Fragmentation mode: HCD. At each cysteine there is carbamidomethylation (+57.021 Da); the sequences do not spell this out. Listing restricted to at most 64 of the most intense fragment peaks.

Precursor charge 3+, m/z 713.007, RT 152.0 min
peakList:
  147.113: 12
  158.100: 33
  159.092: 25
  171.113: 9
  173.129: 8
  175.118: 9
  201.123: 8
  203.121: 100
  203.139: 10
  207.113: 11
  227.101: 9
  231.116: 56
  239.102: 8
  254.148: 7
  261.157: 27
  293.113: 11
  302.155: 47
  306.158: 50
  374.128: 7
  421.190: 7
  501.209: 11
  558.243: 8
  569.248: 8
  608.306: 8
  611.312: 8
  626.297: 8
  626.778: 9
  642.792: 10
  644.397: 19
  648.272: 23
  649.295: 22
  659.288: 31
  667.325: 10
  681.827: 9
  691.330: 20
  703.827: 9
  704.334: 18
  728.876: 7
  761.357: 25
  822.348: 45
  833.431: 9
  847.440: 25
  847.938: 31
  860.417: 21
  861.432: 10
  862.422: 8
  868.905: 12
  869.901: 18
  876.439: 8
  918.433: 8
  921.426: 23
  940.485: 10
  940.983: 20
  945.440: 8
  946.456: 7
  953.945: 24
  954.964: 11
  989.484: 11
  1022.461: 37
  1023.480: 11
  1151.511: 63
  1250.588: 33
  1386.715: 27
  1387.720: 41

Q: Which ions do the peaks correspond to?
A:
175.118	y1 +R
306.158	y2 +M
421.190	y3 +D
558.243	y4 +H
659.288	y5 +T
822.348	y6 +Y
921.426	y7 +V
1022.461	y8 +T
1151.511	y9 +E
1250.588	y10 +V
868.905	y15^2
918.433	y16^2 +V
953.945	y17^2 +A
231.116	b2 +MV
302.155	b3 +A
945.440	y17-NH3^2
203.121	a2
171.113	internal VA
173.129	internal TV-CO
201.123	internal TV
374.128	internal SNGD

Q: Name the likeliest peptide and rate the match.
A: MVAVSNGDLVETVYTHDMR
Estimated probability: 0.99

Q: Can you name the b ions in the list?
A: b2 and b3.

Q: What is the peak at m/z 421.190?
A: m/z 421.190 is due to y3, that is, the last 3 residues (DMR), charge 1+.

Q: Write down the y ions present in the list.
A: y1, y2, y3, y4, y5, y6, y7, y8, y9, y10, y15, y16 and y17.